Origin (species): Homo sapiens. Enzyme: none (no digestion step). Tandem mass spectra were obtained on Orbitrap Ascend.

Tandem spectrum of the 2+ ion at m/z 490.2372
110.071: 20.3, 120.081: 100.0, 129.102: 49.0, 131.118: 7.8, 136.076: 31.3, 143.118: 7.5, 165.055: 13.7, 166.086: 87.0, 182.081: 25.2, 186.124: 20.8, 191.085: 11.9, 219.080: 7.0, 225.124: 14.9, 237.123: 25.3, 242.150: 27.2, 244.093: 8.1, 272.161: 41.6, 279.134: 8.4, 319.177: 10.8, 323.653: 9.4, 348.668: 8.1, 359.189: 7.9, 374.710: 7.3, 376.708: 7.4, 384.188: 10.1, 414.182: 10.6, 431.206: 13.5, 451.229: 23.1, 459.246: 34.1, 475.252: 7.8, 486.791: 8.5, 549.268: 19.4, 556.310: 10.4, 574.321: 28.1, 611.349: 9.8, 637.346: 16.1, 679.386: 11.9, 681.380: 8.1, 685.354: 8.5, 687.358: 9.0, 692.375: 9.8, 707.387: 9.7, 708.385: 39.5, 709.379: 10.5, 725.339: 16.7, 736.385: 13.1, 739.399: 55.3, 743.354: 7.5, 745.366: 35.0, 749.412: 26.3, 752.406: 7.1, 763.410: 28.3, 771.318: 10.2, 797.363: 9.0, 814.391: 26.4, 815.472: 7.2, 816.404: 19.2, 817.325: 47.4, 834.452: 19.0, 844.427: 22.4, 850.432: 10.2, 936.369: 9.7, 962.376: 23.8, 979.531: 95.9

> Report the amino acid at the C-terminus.
Phenylalanine (F)

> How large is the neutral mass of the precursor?
978.460 Da, from (m/z − 1.00728) × 2.

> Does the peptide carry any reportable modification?
No, nothing to report.

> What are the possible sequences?
GKMNPQSAF - 99%

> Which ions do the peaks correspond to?
166.086 -> y(1), 237.123 -> y(2), 549.268 -> y(5), 186.124 -> b(2), 431.206 -> b(4), 743.354 -> b(7), 814.391 -> b(8), 414.182 -> b(4)-NH3, 725.339 -> b(7)-H2O, 797.363 -> b(8)-NH3, 384.188 -> int(PQSA), 120.081 -> immonium F

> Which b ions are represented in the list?
b2, b4, b7 and b8.

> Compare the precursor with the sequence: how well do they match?
From the calculated m/z, 490.2369, an error of +0.6 ppm follows.

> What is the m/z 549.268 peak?
Identity of m/z 549.268: y(5) - the last 5 residues (PQSAF), charge 1+.

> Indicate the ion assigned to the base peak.
m/z 120.081, ion immonium F, the immonium ion of phenylalanine.